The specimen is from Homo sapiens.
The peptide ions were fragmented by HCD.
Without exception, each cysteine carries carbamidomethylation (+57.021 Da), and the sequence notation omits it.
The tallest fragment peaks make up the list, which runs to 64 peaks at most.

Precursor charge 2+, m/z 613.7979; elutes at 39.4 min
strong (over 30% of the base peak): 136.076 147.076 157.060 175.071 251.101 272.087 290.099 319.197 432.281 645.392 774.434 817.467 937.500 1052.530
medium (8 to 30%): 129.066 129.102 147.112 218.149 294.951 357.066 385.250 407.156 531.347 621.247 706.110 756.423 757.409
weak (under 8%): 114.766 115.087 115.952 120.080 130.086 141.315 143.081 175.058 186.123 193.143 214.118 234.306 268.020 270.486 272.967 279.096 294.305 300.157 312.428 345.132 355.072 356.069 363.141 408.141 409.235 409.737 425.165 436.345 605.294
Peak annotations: 129.102 (y1-H2O), 130.086 (y1-NH3), 136.076 (immonium Y), 147.076 (a2), 147.112 (y1), 157.060 (b2-H2O), 175.071 (b2), 186.123 (internal-NV-CO), 214.118 (internal-NV), 218.149 (y2), 251.101 (internal-DY-CO), 272.087 (b3-H2O), 279.096 (internal-DY), 290.099 (b3), 319.197 (y3), 407.156 (internal-YEN), 408.141 (internal-DYE), 432.281 (y4), 531.347 (y5), 645.392 (y6), 756.423 (y7-H2O), 757.409 (y7-NH3), 774.434 (y7), 937.500 (y8), 1052.530 (y9)
Rank 1: SSDYENVLTAK
Match confidence: 99%
Also possible: nothing close
Mods: none
Theoretical neutral mass: 1225.5826 Da
Precursor error: -1.1 ppm
Cleavages seen: 9 of 10
Protein match: Lymphocyte transmembrane adapter 1 (LAX1, Q8IWV1)
Residues: 370-380
Protein's organism: Homo sapiens
Neutral mass: 1225.581 Da
Residues whose order the peaks leave open: none